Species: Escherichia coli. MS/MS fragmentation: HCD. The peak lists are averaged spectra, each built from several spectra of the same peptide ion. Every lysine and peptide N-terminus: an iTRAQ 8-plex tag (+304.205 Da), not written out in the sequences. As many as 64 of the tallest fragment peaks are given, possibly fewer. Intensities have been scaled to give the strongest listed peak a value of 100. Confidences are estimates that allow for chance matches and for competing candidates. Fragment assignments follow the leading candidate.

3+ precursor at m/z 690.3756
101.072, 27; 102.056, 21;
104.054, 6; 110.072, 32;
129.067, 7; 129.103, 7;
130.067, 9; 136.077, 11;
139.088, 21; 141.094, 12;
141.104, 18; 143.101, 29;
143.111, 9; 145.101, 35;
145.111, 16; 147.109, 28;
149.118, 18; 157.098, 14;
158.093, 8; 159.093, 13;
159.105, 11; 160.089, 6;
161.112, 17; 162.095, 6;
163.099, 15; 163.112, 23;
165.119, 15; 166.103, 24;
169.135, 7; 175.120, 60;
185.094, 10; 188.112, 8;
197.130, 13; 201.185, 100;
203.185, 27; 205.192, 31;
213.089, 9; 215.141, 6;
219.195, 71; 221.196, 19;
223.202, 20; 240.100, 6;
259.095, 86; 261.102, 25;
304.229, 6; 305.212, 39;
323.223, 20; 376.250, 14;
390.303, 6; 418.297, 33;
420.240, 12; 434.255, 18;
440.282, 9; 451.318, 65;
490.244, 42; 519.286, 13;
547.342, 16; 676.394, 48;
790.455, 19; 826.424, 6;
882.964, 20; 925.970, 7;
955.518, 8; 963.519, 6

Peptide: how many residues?
Residue count: 11.

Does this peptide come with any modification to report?
No modifications to list.

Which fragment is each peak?
y1 at 175.120, y3 at 490.244, y5++ at 519.286, y10++ at 826.424, b1 at 418.297, b2 at 547.342, b8++ at 790.455, y1-NH3 at 158.093, a1 at 390.303, Imm-Q at 101.072, Imm-E at 102.056, Imm-W at 159.093, intact tag at 305.212

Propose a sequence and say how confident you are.
IEQLEDKDWER (high, 99%)

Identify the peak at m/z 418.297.
The annotation at m/z 418.297 is b1, which stands for the first residue (I), charge 1+.